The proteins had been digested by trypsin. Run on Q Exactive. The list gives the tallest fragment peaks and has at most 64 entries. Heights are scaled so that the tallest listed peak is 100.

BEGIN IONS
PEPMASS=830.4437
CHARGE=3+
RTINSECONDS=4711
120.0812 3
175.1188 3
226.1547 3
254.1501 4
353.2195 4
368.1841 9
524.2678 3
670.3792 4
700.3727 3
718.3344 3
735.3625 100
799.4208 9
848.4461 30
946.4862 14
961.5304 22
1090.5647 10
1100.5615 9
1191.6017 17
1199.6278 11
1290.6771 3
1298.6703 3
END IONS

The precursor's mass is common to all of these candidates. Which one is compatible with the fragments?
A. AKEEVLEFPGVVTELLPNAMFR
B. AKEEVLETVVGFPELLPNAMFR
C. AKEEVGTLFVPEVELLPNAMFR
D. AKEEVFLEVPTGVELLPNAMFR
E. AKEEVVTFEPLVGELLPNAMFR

A, AKEEVLEFPGVVTELLPNAMFR.

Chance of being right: 99%
Fragment matches: y(1) = 175.1188, y(4) = 524.2678, y(6) = 735.3625, y(6)++ = 368.1841, y(7) = 848.4461, y(8) = 961.5304, y(9) = 1090.5647, y(10) = 1191.6017, y(11) = 1290.6771, b(6) = 670.3792, b(7) = 799.4208, b(8) = 946.4862, b(10) = 1100.5615, b(11) = 1199.6278, b(13)++ = 700.3727, y(6)-NH3 = 718.3344, internal-PGV = 254.1501, internal-PGVV = 353.2195, immonium F = 120.0812